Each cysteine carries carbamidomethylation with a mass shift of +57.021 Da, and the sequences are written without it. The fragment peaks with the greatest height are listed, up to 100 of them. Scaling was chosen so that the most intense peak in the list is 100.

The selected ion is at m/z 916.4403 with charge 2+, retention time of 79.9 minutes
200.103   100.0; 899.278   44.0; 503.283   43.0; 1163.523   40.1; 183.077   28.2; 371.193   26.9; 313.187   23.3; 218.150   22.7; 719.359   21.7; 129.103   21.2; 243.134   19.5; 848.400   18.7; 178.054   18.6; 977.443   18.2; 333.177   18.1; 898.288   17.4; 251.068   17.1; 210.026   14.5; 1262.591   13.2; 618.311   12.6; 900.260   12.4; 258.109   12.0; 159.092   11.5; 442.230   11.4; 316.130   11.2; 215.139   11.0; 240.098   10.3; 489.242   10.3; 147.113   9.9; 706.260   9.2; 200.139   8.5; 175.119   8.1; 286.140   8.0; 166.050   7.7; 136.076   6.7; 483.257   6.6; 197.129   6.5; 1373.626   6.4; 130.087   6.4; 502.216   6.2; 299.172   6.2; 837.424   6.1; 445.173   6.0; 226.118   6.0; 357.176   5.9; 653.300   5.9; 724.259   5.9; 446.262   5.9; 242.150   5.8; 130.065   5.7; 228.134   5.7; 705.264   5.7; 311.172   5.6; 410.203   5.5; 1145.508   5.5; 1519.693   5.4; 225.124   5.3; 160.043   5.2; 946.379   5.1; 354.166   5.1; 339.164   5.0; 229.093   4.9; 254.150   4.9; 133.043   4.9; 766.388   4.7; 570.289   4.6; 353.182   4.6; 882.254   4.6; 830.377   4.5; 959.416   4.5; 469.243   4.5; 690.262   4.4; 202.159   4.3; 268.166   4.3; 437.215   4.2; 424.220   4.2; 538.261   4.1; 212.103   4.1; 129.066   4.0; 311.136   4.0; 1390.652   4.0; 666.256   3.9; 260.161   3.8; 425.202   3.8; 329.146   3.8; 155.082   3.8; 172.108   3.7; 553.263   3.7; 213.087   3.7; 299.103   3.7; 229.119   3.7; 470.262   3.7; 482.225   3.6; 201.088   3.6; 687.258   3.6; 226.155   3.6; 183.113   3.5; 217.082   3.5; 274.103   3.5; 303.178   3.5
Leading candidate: AQLEQVWEETDGLDAK [very strong, 99%]
PTMs: none
Chemical formula: C79H122N20O30
Precursor mass error: +1.4 ppm
Matched intensity: 64%
Cleavages seen: 14 of 15
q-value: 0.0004
Measured neutral mass: 1830.866 Da
Order taken from the database: A1-Q2
Peak assignments: 129.103: y1-H2O | 130.087: y1-NH3 | 147.113: y1 | 159.092: immonium W | 172.108: a2 | 183.077: b2-NH3 | 200.103: b2 | 200.139: y2-H2O | 215.139: int. LE-CO | 217.082: int. TD | 218.150: y2 | 225.124: int. LE-H2O | 228.134: int. QV | 229.119: int. LD | 240.098: int. EQ-H2O | 242.150: int. QL | 243.134: int. LE | 258.109: int. EQ | 274.103: int. TDG | 286.140: int. DGL | 313.187: b3 | 316.130: int. WE | 333.177: y3 | 339.164: int. EQV-H2O | 353.182: int. QLE-H2O | 357.176: int. EQV | 371.193: int. QLE | 424.220: b4-H2O | 425.202: b4-NH3 | 442.230: b4 | 445.173: int. WEE | 446.262: y4 | 470.262: int. LEQV | 503.283: y5 | 553.263: b5-NH3 | 570.289: b5 | 618.311: y6 | 719.359: y7 | 837.424: b7-H2O | 848.400: y8 | 977.443: y9 | 1145.508: y10-H2O | 1163.523: y10 | 1262.591: y11 | 1373.626: y12-NH3 | 1390.652: y12 | 1519.693: y13

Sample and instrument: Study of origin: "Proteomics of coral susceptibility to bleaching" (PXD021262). Recorded for this sample: organism: Montipora capitata; material: coral tissue and skeletal matrix. Protease: trypsin. Fragment spectra were generated by HCD and measured on Q Exactive.